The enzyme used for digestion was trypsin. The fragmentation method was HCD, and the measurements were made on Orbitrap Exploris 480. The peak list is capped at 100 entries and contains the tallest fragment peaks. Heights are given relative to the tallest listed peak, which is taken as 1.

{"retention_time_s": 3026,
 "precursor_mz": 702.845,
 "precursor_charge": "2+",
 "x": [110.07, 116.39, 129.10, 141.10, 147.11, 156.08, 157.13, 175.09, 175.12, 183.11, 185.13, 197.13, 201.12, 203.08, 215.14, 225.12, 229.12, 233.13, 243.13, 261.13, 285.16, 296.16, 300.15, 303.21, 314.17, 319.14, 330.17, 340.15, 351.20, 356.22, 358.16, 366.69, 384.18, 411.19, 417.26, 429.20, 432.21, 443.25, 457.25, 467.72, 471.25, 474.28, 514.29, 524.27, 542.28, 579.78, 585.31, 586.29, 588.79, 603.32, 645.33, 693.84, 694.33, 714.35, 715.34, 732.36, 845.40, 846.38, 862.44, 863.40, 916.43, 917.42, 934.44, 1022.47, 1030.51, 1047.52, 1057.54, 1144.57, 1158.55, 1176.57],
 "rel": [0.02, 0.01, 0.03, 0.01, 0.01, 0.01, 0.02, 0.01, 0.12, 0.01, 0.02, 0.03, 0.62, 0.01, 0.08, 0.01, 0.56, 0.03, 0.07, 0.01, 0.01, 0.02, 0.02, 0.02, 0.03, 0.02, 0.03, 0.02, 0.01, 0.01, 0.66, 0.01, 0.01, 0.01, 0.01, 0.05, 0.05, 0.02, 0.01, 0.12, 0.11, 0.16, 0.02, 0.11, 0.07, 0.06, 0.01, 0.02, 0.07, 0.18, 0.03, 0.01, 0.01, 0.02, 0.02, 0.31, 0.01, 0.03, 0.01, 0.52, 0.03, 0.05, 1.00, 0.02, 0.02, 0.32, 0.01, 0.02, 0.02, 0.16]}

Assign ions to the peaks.
175.12	y1
303.21	y2
417.26	y3
474.28	y4
603.32	y5
732.36	y6
366.69	y6++
863.40	y7
432.21	y7++
934.44	y8
467.72	y8++
1047.52	y9
524.27	y9++
1176.57	y10
588.79	y10++
645.33	y11++
229.12	b2
358.16	b3
471.25	b4
542.28	b5
457.25	y4-NH3
585.31	y5-H2O
586.29	y5-NH3
714.35	y6-H2O
715.34	y6-NH3
845.40	y7-H2O
846.38	y7-NH3
916.43	y8-H2O
917.42	y8-NH3
1030.51	y9-NH3
1158.55	y10-H2O
579.78	y10-H2O++
340.15	b3-H2O
201.12	a2
330.17	a3
443.25	a4
514.29	a5
693.84	parent-H2O++
694.33	parent-NH3++
157.13	internal-IA-CO
175.09	internal-AM-CO
185.13	internal-IA
203.08	internal-AM
215.14	internal-LE-CO
225.12	internal-LE-H2O
243.13	internal-LE
296.16	internal-EIA-H2O
314.17	internal-EIA
356.22	internal-LEI

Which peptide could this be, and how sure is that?
DLEIAMEEGNKR (confidence 99%)

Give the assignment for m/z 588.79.
m/z 588.79, ion y10++, the last 10 residues (EIAMEEGNKR), charge 2+.

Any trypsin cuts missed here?
1 missed: after K11.